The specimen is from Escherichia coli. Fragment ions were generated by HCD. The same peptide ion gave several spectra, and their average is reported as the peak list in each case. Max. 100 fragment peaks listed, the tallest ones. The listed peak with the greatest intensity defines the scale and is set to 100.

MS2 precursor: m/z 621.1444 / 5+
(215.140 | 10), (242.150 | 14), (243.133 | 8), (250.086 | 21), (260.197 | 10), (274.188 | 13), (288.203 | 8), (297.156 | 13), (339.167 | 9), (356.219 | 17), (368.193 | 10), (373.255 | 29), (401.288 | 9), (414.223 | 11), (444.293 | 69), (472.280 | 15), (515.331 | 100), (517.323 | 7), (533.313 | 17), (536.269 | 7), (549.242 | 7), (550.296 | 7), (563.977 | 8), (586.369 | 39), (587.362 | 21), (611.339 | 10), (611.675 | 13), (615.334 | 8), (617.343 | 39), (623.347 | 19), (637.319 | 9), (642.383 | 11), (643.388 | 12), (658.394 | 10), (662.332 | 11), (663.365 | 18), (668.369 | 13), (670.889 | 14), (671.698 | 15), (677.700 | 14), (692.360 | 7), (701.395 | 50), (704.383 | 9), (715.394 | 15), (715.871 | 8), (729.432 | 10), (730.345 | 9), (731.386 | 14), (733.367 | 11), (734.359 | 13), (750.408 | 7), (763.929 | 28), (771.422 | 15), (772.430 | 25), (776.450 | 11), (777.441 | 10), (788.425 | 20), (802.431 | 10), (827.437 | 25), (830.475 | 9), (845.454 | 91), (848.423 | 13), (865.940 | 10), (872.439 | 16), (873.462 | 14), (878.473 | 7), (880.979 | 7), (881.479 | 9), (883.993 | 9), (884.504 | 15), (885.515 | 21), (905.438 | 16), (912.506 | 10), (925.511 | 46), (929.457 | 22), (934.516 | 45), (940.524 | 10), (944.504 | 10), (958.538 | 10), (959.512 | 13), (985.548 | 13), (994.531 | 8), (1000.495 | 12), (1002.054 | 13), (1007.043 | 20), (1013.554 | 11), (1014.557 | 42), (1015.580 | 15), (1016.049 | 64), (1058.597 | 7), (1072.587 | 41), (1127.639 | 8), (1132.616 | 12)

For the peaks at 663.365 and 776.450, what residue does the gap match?
The match is leucine or isoleucine (L/I): gap 113.085, residue mass 113.084.

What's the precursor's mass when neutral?
3100.686 Da, i.e. (m/z − 1.00728) × 5.

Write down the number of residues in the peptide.
The peptide has 29 residues.

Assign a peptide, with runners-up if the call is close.
1. IPAHMIIIASHRPDITTYLLGSN[Deamidated]AAAVVR (99%)

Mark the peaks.
215.140: internal IT
242.150: internal AAV
274.188: y2
373.255: y3
414.223: y9-18^2
444.293: y4
515.331: y5
586.369: y6
623.347: b17^3
663.365: b6
668.369: y13^2
670.889: b12^2
677.700: b18^3
701.395: y7
715.394: b19^3
776.450: b7
777.441: b7+i
788.425: y8
827.437: y9-18
845.454: y9
881.479: y17^2
883.993: b16^2
884.504: b16^2+i
925.511: b17-18^2
934.516: b17^2
940.524: y10-18
958.538: y10
1007.043: b18-18^2
1016.049: b18^2
1072.587: b19^2

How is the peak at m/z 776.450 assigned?
The peak at m/z 776.450 comes from b7, that is, the first 7 residues (IPAHMII), charge 1+.

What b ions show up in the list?
b6, b7, b12, b16, b17, b18 and b19.

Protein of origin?
Universal stress protein F (uspF, P37903), residues 106 to 134.

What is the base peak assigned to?
It is y5 at m/z 515.331: the last 5 residues (AAVVR), charge 1+.